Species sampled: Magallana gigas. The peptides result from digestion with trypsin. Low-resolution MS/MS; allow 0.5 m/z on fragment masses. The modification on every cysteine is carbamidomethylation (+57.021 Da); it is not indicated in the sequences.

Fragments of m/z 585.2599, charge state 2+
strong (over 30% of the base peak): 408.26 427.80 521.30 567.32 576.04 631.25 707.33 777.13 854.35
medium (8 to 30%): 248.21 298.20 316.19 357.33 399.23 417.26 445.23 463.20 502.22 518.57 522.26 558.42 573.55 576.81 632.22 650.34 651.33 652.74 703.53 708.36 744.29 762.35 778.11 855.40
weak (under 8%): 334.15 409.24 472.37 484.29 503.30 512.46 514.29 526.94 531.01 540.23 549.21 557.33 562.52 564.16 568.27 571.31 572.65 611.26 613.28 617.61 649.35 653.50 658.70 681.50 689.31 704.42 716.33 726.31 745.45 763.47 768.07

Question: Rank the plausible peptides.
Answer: {"EGEFGEICTK": "99%"}

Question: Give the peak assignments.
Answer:
| m/z | ion |
|---|---|
| 248.21 | y2 |
| 408.26 | y3 |
| 521.30 | y4 |
| 650.34 | y5 |
| 707.33 | y6 |
| 854.35 | y7 |
| 427.80 | y7++ |
| 316.19 | b3 |
| 463.20 | b4 |
| 649.35 | b6 |
| 762.35 | b7 |
| 689.31 | y6-H2O |
| 298.20 | b3-H2O |
| 445.23 | b4-H2O |
| 502.22 | b5-H2O |
| 631.25 | b6-H2O |
| 744.29 | b7-H2O |
| 576.04 | p-H2O++ |
| 409.24 | y3 isotope |
| 522.26 | y4 isotope |
| 632.22 | b6-H2O isotope |
| 651.33 | y5 isotope |
| 708.36 | y6 isotope |
| 745.45 | b7-H2O isotope |
| 763.47 | b7 isotope |
| 855.40 | y7 isotope |

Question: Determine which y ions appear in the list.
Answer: y2, y3, y4, y5, y6 and y7.

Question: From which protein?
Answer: DZIP3-like HEPN domain-containing protein (A0A8W8JTH5), residues 51 to 60; it is shared, with other genes numbering 1.